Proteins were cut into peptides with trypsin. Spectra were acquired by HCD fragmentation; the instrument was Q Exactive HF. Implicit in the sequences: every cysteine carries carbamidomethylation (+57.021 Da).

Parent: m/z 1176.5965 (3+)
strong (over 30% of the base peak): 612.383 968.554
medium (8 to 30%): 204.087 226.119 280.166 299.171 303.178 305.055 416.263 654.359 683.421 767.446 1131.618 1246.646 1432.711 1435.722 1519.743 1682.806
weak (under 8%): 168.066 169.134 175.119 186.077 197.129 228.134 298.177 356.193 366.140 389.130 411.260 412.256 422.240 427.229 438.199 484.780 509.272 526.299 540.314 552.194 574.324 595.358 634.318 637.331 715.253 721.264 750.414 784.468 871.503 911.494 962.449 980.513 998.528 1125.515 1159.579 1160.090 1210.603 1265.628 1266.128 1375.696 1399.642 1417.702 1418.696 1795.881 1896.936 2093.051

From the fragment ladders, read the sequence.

Taking the precursor at m/z 1176.5965 with its charge of 3+, we get a neutral mass of 3526.768 Da.

Reading from the C-terminal end, the y series starts at water plus a proton (19.018):
y1 175.119: +156.101 = R
y2 303.178: +128.059 = Q
y3 416.263: +113.085 = L/I
y5 612.383: +196.120 = a gap that could be P + V
y6 683.421: +71.038 = A
y7 784.468: +101.047 = T
y8 871.503: +87.035 = S
y9 968.554: +97.051 = P
y10 1131.618: +163.064 = Y
y11 1246.646: +115.028 = D
y12 1375.696: +129.050 = E
y13 1432.711: +57.015 = G
y14 1519.743: +87.032 = S
y15 1682.806: +163.063 = Y
y16 1795.881: +113.075 = L/I
y17 1896.936: +101.055 = T
y19 2093.051: +196.115 = a gap that could be P + V
From the last y ion to the whole peptide (MH+): 1434.72 = a gap, not read here

Reading the b ions from the N-terminus, with a proton (1.007) as the start:
b2 228.134: +227.127 = a gap that could be A + R, or L/I + N, or Q + V
b3 299.171: +71.037 = A
b4 412.256: +113.085 = L/I
b5 526.299: +114.043 = N
b6 654.359: +128.060 = Q
b7 767.446: +113.087 = L/I
b9 911.494: +144.048 = a gap that could be G + S
b10 998.528: +87.034 = S
b12 1210.603: +212.075 = a gap that could be D + P
b14 1435.722: +225.119 = a gap that could be P + Q

Reading, N- to C-terminus: [gap 227.127]ALNQL[gap 144.048]S[gap 212.075][gap 225.119][gap 196.115]TLYSGEDYPSTA[gap 196.120]LQR (unresolved stretches are given as masses). L = Leu or Ile.

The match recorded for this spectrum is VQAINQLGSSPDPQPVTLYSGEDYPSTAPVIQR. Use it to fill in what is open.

The gap of 227.127 is VQ, calculated 227.127.
The gap of 144.048 is GS, calculated 144.053.
The gap of 212.075 is PD, calculated 212.080.
The gap of 225.119 is PQ, calculated 225.111.
The gap of 196.115 is PV, calculated 196.121.
The gap of 196.120 is PV, calculated 196.121.
Its calculated mass is 3526.758 Da, and the precursor gives 3526.768.

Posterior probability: 99%
Matched peaks: 169.134 = internal PV-CO, 175.119 = y1, 197.129 = internal PV, 226.119 = internal PQ, 228.134 = b2, 280.166 = internal PVT-H2O, 298.177 = internal PVT, 299.171 = b3, 303.178 = y2, 356.193 = internal INQ, 389.130 = internal SGED, 411.260 = internal PVTL, 412.256 = b4, 416.263 = y3, 422.240 = internal PQPV, 427.229 = internal QAIN, 438.199 = internal PDPQ, 484.780 = y9^2, 509.272 = b5-NH3, 526.299 = b5, 574.324 = internal PVTLY, 595.358 = y5-NH3, 612.383 = y5, 634.318 = internal PDPQPV, 637.331 = b6-NH3, 654.359 = b6, 683.421 = y6, 750.414 = b7-NH3, 767.446 = b7, 784.468 = y7, 871.503 = y8, 911.494 = b9, 968.554 = y9, 980.513 = b10-H2O, 998.528 = b10, 1131.618 = y10, 1159.579 = y21^2, 1160.090 = y21^2 iso1, 1210.603 = b12, 1246.646 = y11, 1265.628 = y23^2, 1266.128 = y23^2 iso1, 1375.696 = y12, 1417.702 = b14-H2O, 1418.696 = b14-NH3, 1432.711 = y13, 1435.722 = b14, 1519.743 = y14, 1682.806 = y15, 1795.881 = y16, 1896.936 = y17, 2093.051 = y19